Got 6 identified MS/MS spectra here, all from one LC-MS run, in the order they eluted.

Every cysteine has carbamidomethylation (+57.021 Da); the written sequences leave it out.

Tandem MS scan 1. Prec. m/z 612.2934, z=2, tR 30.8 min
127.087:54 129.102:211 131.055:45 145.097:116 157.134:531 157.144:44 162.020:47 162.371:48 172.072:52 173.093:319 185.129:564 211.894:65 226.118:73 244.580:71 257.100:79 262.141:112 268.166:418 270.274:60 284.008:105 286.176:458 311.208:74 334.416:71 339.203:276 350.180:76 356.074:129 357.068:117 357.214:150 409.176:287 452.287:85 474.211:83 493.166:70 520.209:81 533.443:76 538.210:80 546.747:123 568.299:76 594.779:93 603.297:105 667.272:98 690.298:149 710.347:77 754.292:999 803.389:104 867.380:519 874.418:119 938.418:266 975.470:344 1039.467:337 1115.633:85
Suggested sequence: LATALSEEM(ox)KD [firm, 99%]
Explained intensity: 74%
Annotation: [(754.292, "y6"), (185.129, "b2"), (157.134, "a2"), (867.380, "y7"), (286.176, "b3"), (268.166, "b3-H2O"), (975.470, "y9-CH4SO"), (1039.467, "y9"), (173.093, "internal-AT"), (409.176, "y3"), (339.203, "b4-H2O"), (938.418, "y8"), (357.214, "b4"), (690.298, "y6-CH4SO"), (546.747, "y10-H2O++"), (874.418, "y8-CH4SO"), (145.097, "internal-AT-CO"), (262.141, "y2"), (603.297, "parent-H2O++"), (452.287, "b5-H2O"), (520.209, "y4-H2O")]

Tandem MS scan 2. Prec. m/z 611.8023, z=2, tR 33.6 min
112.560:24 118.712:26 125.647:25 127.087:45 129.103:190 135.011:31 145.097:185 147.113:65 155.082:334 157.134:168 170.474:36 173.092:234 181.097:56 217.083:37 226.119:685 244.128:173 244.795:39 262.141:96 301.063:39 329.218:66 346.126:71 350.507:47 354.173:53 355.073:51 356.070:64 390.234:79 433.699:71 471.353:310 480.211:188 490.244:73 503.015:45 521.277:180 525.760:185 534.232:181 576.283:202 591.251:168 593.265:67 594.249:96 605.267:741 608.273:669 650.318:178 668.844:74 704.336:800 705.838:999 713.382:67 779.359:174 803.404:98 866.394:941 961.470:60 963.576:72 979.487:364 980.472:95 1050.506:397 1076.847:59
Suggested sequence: ATALSEEMKDK [firm, 99%]
Explained intensity: 48%
Annotation: [(866.394, "y7"), (226.119, "b3-H2O"), (1050.506, "y9"), (979.487, "y8"), (155.082, "b2-H2O"), (173.092, "b2"), (576.283, "y10++"), (129.103, "y1-H2O"), (145.097, "a2"), (525.760, "y9++"), (521.277, "y4"), (650.318, "y5"), (779.359, "y6"), (244.128, "b3"), (262.141, "y2"), (390.234, "y3"), (490.244, "y8++"), (433.699, "y7++"), (346.126, "internal-SEE"), (147.113, "y1"), (961.470, "b9"), (217.083, "internal-SE")]

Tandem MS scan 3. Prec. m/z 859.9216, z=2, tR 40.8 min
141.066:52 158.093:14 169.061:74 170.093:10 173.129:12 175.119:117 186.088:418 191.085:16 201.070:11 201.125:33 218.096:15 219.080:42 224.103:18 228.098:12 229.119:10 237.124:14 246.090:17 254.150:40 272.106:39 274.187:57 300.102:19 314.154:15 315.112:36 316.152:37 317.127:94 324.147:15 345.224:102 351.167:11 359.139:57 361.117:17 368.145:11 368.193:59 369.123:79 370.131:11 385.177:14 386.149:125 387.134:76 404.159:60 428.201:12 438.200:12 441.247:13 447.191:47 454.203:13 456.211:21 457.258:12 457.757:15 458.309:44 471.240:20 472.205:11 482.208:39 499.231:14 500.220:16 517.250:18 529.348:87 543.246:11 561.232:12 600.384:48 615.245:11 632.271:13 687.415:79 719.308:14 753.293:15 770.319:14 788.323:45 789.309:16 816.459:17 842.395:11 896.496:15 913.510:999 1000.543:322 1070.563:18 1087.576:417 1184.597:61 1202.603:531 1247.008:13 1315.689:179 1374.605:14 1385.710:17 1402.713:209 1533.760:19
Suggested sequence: ANMSLDSSPESAALAVR [firm, 99%]
Explained intensity: 85%
Annotation: [(913.510, "y9"), (1202.603, "y12"), (186.088, "b2"), (1087.576, "y11"), (1000.543, "y10"), (1402.713, "y14"), (1315.689, "y13"), (386.149, "b4-H2O"), (175.119, "y1"), (345.224, "y3"), (317.127, "b3"), (529.348, "y5"), (687.415, "y7"), (387.134, "b4-NH3"), (169.061, "b2-NH3"), (1184.597, "y12-H2O"), (404.159, "b4"), (274.187, "y2"), (600.384, "y6"), (447.191, "internal-MSLD"), (788.323, "b8-H2O"), (458.309, "y4"), (219.080, "internal-MS"), (316.152, "internal-SLD"), (201.125, "internal-SL"), (456.211, "internal-PESAA"), (1533.760, "y15"), (300.102, "b3-NH3"), (517.250, "b5"), (246.090, "internal-NM"), (816.459, "y8"), (191.085, "internal-MS-CO"), (500.220, "b5-NH3"), (789.309, "b8-NH3"), (218.096, "internal-NM-CO"), (158.093, "a2"), (499.231, "b5-H2O"), (719.308, "b7"), (632.271, "b6"), (173.129, "internal-SL-CO"), (457.258, "y9++"), (615.245, "b6-NH3"), (201.070, "internal-MS-H2O"), (229.119, "internal-LD")]

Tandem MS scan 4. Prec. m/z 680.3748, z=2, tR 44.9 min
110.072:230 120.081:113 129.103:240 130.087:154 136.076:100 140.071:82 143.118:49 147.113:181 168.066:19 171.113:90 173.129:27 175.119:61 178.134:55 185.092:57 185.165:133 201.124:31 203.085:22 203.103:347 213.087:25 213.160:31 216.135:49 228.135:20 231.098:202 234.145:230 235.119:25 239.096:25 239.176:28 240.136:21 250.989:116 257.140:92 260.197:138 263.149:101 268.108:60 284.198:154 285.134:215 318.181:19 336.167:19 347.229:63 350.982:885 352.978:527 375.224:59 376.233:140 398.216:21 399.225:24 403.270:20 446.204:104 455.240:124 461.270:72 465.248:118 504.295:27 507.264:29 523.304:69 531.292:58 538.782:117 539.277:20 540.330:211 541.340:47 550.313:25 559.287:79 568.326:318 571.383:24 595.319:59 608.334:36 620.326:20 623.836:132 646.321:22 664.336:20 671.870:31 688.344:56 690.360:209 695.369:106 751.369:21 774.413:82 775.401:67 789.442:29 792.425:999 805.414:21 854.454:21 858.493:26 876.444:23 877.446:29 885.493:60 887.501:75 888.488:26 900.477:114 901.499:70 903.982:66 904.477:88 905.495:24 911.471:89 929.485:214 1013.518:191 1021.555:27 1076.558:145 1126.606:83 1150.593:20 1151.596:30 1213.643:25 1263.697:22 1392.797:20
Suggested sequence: IGIFHPSFNLSK [firm, 99%]
Explained intensity: 55%
Annotation: [(792.425, "y7"), (568.326, "b5"), (129.103, "y1-H2O"), (234.145, "y2"), (110.072, "immonium H"), (285.134, "internal-FH"), (929.485, "y8"), (540.330, "a5"), (1013.518, "b9"), (147.113, "y1"), (130.087, "y1-NH3"), (284.198, "b3"), (1076.558, "y9"), (623.836, "y11++"), (455.240, "internal-GIFH"), (465.248, "y8++"), (538.782, "y9++"), (120.081, "immonium F"), (695.369, "y6"), (446.204, "internal-PSFN"), (257.140, "internal-FH-CO"), (171.113, "b2"), (911.471, "y8-H2O"), (1126.606, "b10"), (774.413, "y7-H2O"), (559.287, "internal-PSFNL"), (461.270, "y4"), (775.401, "y7-NH3"), (347.229, "y3"), (595.319, "y10++"), (185.092, "internal-PS"), (216.135, "y2-H2O"), (143.118, "a2"), (608.334, "y5"), (671.870, "parent-NH3++"), (201.124, "internal-LS"), (507.264, "b9++"), (173.129, "internal-LS-CO"), (550.313, "b5-H2O"), (1213.643, "b11"), (235.119, "internal-HP"), (646.321, "internal-PSFNLS"), (398.216, "internal-IFH"), (228.135, "internal-NL"), (318.181, "internal-GIF")]

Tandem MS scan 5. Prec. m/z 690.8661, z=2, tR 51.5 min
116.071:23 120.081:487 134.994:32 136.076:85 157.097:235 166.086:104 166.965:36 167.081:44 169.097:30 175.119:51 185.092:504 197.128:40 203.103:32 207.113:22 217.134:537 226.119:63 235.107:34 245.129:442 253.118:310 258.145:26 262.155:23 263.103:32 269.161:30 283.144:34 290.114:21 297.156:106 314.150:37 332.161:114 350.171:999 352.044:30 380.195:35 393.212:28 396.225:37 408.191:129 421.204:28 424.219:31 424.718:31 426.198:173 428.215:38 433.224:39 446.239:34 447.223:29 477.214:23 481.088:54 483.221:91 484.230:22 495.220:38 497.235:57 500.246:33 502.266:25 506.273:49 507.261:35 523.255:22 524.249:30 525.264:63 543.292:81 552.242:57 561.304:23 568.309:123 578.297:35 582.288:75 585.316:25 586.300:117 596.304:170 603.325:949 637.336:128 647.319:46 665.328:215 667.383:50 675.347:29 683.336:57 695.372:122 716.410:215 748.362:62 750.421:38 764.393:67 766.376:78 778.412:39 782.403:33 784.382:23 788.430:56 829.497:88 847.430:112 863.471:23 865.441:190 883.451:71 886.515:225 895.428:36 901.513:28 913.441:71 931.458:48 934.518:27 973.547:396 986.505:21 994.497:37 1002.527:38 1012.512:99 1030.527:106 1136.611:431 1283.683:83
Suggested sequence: PFYSGLIPPSFR [firm, 99%]
Explained intensity: 55%
Annotation: [(603.325, "y5"), (217.134, "a2"), (185.092, "internal-PS"), (120.081, "immonium F"), (245.129, "b2"), (1136.611, "y10"), (973.547, "y9"), (157.097, "internal-PS-CO"), (886.515, "y8"), (665.328, "b6"), (716.410, "y6"), (408.191, "b3"), (637.336, "a6"), (586.300, "y5-NH3"), (332.161, "internal-PSF"), (829.497, "y7"), (136.076, "immonium Y"), (1283.683, "y11"), (552.242, "b5"), (175.119, "y1"), (506.273, "y4"), (647.319, "b6-H2O"), (167.081, "internal-PS-H2O"), (778.412, "b7"), (495.220, "b4"), (750.421, "a7"), (314.150, "internal-PSF-H2O"), (380.195, "a3"), (235.107, "internal-SF"), (524.249, "a5"), (258.145, "internal-SGL"), (585.316, "y5-H2O"), (477.214, "b4-H2O"), (207.113, "internal-SF-CO")]

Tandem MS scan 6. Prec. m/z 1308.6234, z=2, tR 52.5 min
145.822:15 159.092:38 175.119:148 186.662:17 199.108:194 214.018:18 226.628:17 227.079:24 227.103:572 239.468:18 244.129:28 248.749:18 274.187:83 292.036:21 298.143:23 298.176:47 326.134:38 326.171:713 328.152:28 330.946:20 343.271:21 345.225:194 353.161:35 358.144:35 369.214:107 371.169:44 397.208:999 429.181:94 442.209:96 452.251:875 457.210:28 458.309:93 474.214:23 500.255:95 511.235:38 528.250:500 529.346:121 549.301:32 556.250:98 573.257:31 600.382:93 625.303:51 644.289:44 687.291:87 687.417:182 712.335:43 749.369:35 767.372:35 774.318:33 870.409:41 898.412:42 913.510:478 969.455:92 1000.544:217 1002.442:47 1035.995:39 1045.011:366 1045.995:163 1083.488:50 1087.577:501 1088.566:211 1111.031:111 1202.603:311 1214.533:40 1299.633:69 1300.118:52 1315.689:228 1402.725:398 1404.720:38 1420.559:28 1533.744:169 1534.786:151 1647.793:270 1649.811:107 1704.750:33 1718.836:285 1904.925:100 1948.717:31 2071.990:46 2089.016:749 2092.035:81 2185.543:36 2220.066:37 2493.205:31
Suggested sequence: PEVAMPSWANMSLDSSPESAALAVR [firm, 99%]
Explained intensity: 77%
Annotation: [(397.208, "b4"), (2089.016, "y20"), (326.171, "b3"), (227.103, "b2"), (1087.577, "y11"), (528.250, "b5"), (913.510, "y9"), (1402.725, "y14"), (1045.011, "y20++"), (1202.603, "y12"), (1718.836, "y17"), (1647.793, "y16"), (1315.689, "y13"), (1000.544, "y10"), (199.108, "a2"), (345.225, "y3"), (687.417, "y7"), (1533.744, "y15"), (175.119, "y1"), (529.346, "y5"), (369.214, "a4"), (1904.925, "y18"), (556.250, "internal-PSWAN"), (442.209, "internal-PSWA"), (500.255, "a5"), (600.382, "y6"), (458.309, "y4"), (969.455, "b9"), (687.291, "internal-PSWANM"), (274.187, "y2"), (1299.633, "parent-H2O++"), (1300.118, "parent-NH3++"), (625.303, "b6"), (1083.488, "b10"), (298.176, "a3"), (2071.990, "y20-NH3"), (371.169, "internal-PSW"), (712.335, "b7"), (898.412, "b8"), (1214.533, "b11"), (1035.995, "y20-H2O++"), (159.092, "immonium W"), (2220.066, "y21"), (353.161, "internal-PSW-H2O")]

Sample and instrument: Biological source: Homo sapiens. MS2 fragmentation method: HCD.